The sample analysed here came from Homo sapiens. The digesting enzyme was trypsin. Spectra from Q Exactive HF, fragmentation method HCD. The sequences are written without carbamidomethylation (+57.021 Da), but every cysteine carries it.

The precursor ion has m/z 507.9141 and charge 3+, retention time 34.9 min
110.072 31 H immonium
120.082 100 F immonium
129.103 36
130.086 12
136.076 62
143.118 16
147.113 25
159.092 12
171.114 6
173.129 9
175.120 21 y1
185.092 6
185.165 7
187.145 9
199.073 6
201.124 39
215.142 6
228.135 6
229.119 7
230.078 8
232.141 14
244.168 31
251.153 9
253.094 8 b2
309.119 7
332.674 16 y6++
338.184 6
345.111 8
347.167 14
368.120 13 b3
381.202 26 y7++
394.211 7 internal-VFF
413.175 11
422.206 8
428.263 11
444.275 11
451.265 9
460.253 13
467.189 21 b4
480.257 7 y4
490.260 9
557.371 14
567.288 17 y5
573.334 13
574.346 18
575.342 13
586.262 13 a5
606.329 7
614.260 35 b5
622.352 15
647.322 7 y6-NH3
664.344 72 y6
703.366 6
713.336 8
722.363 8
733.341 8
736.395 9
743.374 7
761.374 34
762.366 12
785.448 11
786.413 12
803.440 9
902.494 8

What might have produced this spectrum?
  HDDVFFPPSASFR [99%]